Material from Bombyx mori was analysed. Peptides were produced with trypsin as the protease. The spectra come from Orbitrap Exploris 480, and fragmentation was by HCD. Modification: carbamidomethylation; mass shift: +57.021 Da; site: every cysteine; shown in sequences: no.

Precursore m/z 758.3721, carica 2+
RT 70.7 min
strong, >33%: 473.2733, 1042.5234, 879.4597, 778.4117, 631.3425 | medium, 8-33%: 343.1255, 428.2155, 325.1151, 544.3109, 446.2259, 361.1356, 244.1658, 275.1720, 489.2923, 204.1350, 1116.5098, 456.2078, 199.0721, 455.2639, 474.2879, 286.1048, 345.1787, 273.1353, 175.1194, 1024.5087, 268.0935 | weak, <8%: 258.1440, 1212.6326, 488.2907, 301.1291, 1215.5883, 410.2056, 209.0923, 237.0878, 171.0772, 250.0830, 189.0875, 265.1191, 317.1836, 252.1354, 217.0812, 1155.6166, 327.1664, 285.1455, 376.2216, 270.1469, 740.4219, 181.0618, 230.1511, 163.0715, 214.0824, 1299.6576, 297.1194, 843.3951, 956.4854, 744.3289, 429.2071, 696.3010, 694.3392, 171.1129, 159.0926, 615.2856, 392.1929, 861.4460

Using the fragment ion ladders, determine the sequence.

For precursor m/z 758.3721 and charge 2+: neutral mass 1514.730 Da.

y ladder, read from the C-terminal end, beginning with water plus a proton (19.018):
y2 204.1350: +185.1172 = a mass that would fit G + K
y3 275.1720: +71.0370 = A
y4 376.2216: +101.0496 = T
y5 473.2733: +97.0517 = P
y6 544.3109: +71.0376 = A
y7 631.3425: +87.0316 = S
y8 778.4117: +147.0692 = F
y9 879.4597: +101.0480 = T
y10 1042.5234: +163.0637 = Y
y11 1155.6166: +113.0932 = L/I
y12 1212.6326: +57.0160 = G
y13 1299.6576: +87.0250 = S
Delta (MH+ - last y): 216.08 = a mass that would fit D + T, or E + S

Series: b; read from: N-terminus; start: a proton (1.007):
b2 217.0812: +216.0739 = a mass that would fit D + T, or E + S
b4 361.1356: +144.0544 = a mass that would fit G + S

Combined: {216.0739}SGLYTFSAPTA{185.1172}. These steps give only the mass of each gap. Each L may be isoleucine.

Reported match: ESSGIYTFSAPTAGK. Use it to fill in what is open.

216.0739 = ES (calculated 216.075)
185.1172 = GK (calculated 185.116)
The peptide's calculated mass is 1514.725 Da.

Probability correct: 99%
Ion assignments:
ion	m/z
y2	204.1350
y3	275.1720
y4	376.2216
y5	473.2733
y6	544.3109
y7	631.3425
y8	778.4117
y9	879.4597
y10	1042.5234
y11	1155.6166
y12	1212.6326
y13	1299.6576
b2	217.0812
b4	361.1356
y3-NH3	258.1440
y5-H2O	455.2639
y9-H2O	861.4460
y10-H2O	1024.5087
b2-H2O	199.0721
b3-H2O	286.1048
b4-H2O	343.1255
b5-H2O	456.2078
a2	189.0875
internal GI	171.1129
internal APT-H2O	252.1354
internal YT	265.1191
internal APT	270.1469
internal PTAG	327.1664
internal SSGI	345.1787
Probably co-isolated: NWVCLVEHESSR [z=2] - y1 175.1194, b2 301.1291, y5 615.2856, y6 744.3289, y7 843.3951, y8 956.4854, y9 1116.5098, y10 1215.5883